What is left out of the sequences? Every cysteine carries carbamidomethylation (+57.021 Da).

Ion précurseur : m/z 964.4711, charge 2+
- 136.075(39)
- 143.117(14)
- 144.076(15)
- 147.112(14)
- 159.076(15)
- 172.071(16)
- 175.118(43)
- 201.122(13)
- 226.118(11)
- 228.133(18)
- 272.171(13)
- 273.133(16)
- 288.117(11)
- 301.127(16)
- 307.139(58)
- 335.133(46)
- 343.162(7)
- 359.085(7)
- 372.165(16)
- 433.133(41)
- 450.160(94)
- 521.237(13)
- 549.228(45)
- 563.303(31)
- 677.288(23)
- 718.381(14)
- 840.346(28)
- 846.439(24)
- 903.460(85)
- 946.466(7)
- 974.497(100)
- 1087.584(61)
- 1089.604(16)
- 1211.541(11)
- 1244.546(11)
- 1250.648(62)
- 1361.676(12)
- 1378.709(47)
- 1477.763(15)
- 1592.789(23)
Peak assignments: 147.112 = y1 +K, 1244.546 = y10, 159.076 = b2 +TG, 288.117 = b3 +E
Peptide: TGELVALSEQHLIDCDK - 0.45; else GMVVERGTHDELIAMGGR - 0.10
Neutral mass: 1926.928 Da

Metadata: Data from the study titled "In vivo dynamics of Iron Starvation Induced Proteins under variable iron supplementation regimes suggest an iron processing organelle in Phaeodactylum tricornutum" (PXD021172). Sample species: Phaeodactylum tricornutum. Recorded for this sample: material: cells. The protease used was trypsin. The experiment used Q Exactive Plus as its mass spectrometer.